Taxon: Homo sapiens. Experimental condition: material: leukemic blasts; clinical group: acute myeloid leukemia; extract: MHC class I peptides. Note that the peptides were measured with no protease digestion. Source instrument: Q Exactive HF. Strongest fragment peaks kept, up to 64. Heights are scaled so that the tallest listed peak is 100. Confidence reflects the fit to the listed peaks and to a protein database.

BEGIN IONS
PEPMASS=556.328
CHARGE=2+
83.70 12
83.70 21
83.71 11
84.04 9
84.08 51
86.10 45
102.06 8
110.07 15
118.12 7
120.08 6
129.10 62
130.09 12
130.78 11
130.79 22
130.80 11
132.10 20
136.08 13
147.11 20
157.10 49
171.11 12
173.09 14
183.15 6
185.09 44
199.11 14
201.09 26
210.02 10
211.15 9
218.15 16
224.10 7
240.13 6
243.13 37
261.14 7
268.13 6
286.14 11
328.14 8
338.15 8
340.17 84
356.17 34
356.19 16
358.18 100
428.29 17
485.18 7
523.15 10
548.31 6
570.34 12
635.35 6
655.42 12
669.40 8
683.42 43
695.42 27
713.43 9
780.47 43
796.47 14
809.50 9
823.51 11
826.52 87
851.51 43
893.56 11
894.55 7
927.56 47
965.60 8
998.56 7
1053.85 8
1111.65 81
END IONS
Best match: SPTPRIKAEL (confidence 0.99)
Mods: none
Formula: C49H86N14O15
Calculated monoisotopic mass: 1110.6397 Da
Backbone bonds with an ion: 5 of 9
Source protein: Transducin-like enhancer protein 3 (TLE3, Q04726)
Protein positions: 563-572
Organism: Homo sapiens
Stretches of unproven order: S1-P2, P4-K7
Fragment ions: 84.04 Imm-E-H2O | 84.08 Imm-K-NH3 | 86.10 Imm-L/I | 102.06 Imm-E | 132.10 y1 | 157.10 a2 | 185.09 b2 | 243.13 y2-H2O | 261.14 y2 | 268.13 b3-H2O | 286.14 b3 | 635.35 b6-NH3 | 695.42 int(PRIKAE) | 780.47 b7 | 809.50 y7-NH3 | 823.51 a8 | 826.52 y7 | 851.51 b8 | 927.56 y8 | 1111.65 precursor